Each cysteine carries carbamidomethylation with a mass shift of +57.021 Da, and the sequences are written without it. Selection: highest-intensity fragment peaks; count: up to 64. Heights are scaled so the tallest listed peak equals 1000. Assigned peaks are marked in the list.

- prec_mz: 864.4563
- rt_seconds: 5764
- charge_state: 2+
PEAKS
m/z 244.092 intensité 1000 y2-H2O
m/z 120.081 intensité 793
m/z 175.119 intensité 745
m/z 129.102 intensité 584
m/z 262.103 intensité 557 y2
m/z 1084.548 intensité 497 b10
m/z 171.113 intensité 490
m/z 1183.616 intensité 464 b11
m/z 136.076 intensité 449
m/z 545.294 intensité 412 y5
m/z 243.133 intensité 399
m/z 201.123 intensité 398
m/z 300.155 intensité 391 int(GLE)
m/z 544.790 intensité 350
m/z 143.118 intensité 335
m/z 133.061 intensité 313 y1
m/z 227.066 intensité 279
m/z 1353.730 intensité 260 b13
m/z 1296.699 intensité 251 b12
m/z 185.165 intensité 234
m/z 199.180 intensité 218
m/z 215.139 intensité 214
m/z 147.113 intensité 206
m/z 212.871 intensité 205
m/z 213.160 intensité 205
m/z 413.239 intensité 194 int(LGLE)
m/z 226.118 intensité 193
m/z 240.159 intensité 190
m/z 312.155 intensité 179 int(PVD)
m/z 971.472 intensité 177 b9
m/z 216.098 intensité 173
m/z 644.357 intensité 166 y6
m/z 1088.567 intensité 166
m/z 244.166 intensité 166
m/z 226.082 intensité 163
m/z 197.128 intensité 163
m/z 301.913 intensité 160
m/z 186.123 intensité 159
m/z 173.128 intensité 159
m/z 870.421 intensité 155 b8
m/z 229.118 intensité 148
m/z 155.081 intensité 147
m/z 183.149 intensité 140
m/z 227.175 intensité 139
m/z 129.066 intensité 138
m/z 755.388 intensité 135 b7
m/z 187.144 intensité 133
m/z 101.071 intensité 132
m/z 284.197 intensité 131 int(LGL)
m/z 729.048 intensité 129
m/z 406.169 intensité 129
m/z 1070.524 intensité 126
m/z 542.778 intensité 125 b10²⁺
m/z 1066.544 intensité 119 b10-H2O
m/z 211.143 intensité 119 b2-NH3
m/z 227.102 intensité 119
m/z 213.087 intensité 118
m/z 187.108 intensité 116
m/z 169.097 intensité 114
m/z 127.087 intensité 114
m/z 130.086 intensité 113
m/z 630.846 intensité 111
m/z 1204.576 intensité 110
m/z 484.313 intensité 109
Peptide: VKEDSPVDTIVLGLEN
Estimated confidence: confident
Mods: none | Calculated mass: 1726.8989 Da | Mass error: -0.5 ppm | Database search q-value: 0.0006 | Protein: Protocadherin Fat 4 (FAT4, A0A2B4T2G2) | Species: Stylophora pistillata | Cleavage: one end was not made by the enzyme | Residues whose order the peaks leave open: V1-V7

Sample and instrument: The sample is from Stylophora pistillata. The sample: material: skeleton (cleaned skeletal powder); treatment: BS3 cross-linking; extract: EDTA-insoluble skeletal organic matrix. The digesting enzyme was trypsin. The data come from Q Exactive HF.